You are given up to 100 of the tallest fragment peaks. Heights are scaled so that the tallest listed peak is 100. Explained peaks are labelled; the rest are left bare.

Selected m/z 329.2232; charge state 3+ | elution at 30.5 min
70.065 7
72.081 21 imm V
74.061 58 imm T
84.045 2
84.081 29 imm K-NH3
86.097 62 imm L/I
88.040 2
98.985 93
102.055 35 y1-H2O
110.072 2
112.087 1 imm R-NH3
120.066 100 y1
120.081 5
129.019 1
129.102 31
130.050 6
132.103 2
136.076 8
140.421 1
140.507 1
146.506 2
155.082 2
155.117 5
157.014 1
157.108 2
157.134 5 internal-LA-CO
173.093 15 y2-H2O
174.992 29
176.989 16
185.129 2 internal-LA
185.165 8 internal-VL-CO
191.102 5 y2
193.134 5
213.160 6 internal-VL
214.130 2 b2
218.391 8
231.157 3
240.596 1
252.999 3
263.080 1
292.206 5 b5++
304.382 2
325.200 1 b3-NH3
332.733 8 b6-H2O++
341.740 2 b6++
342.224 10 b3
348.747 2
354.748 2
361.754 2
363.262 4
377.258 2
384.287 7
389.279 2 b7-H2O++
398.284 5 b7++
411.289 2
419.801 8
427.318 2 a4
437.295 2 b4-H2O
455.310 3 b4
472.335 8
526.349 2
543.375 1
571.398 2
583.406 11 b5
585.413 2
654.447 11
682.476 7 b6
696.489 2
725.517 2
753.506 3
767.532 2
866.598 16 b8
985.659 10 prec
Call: RGKLKVLAT, 0.99
Modified residues: none
Chemical formula: C44H84N14O11
Theoretical neutral mass: 984.6444 Da
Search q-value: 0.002
Protein: Heat shock 70 kDa protein 4 (HSPA4, P34932)
Residues: 217-225
Precursor neutral mass: 984.648 Da
Residues the ladder does not order: R1-G2

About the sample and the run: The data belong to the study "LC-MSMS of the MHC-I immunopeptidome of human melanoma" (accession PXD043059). The sample was sourced from Homo sapiens. Sample conditions: extract: MHC class I immunoprecipitated peptides. These peptides were analyzed without prior protease digestion. Instrument: orbitrap.